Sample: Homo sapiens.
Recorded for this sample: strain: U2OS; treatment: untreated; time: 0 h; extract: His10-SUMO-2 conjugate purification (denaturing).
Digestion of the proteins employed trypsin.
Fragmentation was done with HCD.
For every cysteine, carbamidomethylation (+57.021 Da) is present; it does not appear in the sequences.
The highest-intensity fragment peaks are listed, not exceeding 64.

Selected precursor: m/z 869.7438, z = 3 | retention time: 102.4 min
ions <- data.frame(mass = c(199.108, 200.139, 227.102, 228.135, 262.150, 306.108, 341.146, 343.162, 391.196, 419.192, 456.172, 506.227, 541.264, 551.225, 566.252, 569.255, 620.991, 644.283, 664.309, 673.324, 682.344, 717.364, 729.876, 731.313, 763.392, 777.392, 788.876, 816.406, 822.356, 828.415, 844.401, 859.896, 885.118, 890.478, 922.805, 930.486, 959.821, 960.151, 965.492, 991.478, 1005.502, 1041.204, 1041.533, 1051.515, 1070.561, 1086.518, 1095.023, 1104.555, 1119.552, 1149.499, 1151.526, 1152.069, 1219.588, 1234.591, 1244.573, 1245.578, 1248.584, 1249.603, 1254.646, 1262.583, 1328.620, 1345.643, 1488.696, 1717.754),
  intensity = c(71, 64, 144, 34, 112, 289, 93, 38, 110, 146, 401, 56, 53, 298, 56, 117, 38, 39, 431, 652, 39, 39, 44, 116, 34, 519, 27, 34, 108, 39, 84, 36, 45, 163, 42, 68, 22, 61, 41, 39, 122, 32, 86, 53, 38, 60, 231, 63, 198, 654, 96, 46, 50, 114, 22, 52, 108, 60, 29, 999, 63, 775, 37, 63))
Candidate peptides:
1) [Carbamyl]-DFLSCRPTEIPENDILLCESR, secure
Modifications: carbamylation on the N-terminus; Calculated monoisotopic mass: 2606.2105 Da; Mass error: -0.4 ppm; Share of listed intensity explained: 83%; Bonds covered: 15 of 20; Stretches of unproven order: D1-F2, C5-R6, P7-E9, S20-R21
Fragment assignments: 199.108 PT internal, 227.102 PE internal, 262.150 y2, 306.108 b2, 341.146 PEN internal, 343.162 NDI internal, 391.196 y3, 419.192 b3, 456.172 PEND internal, 506.227 b4, 551.225 y4, 566.252 b9-H2O(2+), 569.255 PENDI internal, 664.309 y5, 673.324 y11(2+), 682.344 PENDIL internal, 729.876 y12(2+), 777.392 y6, 822.356 b6, 890.478 y7, 1005.502 y8, 1051.515 y17(2+), 1086.518 y18-NH3(2+), 1095.023 y18(2+), 1119.552 y9, 1149.499 b9, 1234.591 a10, 1244.573 b10-H2O, 1248.584 y10, 1262.583 b10, 1328.620 y11-NH3, 1345.643 y11, 1488.696 b12, 1717.754 b14